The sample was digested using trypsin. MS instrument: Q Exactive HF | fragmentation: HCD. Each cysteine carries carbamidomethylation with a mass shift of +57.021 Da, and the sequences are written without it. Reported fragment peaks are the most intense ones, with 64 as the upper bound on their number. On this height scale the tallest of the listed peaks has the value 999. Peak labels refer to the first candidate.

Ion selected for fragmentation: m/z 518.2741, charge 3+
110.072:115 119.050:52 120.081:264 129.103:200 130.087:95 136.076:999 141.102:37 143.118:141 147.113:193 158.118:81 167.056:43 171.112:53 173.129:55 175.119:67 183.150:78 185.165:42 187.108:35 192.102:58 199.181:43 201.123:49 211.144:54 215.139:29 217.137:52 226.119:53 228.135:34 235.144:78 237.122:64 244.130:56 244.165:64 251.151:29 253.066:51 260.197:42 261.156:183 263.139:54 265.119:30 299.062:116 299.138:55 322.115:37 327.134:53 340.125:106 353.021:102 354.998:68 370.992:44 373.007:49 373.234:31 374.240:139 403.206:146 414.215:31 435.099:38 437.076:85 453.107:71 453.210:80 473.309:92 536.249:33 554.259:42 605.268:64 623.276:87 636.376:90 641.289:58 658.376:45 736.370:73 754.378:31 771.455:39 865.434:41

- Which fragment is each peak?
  [(110.072, "Imm-H"), (129.103, "y1-H2O"), (130.087, "y1-NH3"), (136.076, "Imm-Y"), (147.113, "y1"), (173.129, "int. SL-CO"), (201.123, "int. SL"), (215.139, "int. LT"), (228.135, "int. IN"), (235.144, "int. YV-CO"), (244.130, "y2-NH3"), (251.151, "int. HL"), (261.156, "y2"), (263.139, "int. YV"), (299.138, "int. YY-CO"), (322.115, "b3-H2O"), (327.134, "int. YY"), (340.125, "b3"), (374.240, "y3"), (453.210, "b4"), (473.309, "y4"), (536.249, "b5-H2O"), (554.259, "b5"), (623.276, "b6-H2O"), (636.376, "y5"), (641.289, "b6"), (736.370, "b7-H2O"), (754.378, "b7")]

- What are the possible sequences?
  DSHLTSLYYVINK [0.99]

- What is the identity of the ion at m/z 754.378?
  That peak, m/z 754.378, is b7: the first 7 residues (DSHLTSL), charge 1+.

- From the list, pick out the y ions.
  y1, y2, y3, y4 and y5.

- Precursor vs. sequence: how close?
  The calculated m/z equals 518.2717; accordingly, the error equals +4.6 ppm.